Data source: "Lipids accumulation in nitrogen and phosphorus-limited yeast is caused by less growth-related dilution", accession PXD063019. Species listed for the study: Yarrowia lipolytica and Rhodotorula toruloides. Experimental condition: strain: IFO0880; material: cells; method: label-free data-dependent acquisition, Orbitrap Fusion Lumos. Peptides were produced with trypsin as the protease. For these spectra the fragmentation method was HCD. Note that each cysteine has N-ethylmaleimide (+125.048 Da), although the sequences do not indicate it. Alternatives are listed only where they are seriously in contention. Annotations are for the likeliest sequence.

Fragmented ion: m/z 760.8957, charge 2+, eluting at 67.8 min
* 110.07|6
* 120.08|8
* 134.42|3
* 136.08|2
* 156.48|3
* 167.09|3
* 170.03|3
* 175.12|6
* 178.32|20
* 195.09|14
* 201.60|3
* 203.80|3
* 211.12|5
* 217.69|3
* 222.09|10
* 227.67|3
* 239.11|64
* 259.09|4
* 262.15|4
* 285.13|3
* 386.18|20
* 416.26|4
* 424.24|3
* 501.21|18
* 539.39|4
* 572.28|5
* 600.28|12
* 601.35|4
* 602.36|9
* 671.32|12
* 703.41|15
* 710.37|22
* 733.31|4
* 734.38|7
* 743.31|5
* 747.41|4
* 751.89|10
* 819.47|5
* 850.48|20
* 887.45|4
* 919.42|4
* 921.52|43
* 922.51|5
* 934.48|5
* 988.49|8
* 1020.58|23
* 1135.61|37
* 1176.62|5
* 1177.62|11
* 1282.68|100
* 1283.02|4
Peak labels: 110.07: H immonium, 120.08: F immonium, 175.12: y1, 211.12: a2, 239.11: b2, 285.13: internal-HF, 386.18: b3, 416.26: y3, 501.21: b4, 572.28: a5, 600.28: b5, 602.36: y5, 671.32: b6, 703.41: y6, 710.37: y12^2, 751.89: precursor-H2O^2, 850.48: y7, 919.42: b8, 921.52: y8, 1020.58: y9, 1135.61: y10, 1282.68: y11
Top candidate: THFDVAFTSVLQR
Est. probability: 99%
Mods: none; Bonds covered: 10 of 12; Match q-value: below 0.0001; Observed mass: 1519.777 Da; Specificity: one end was not made by the enzyme; Order not fixed by the main ion series: S9-V10, L11-Q12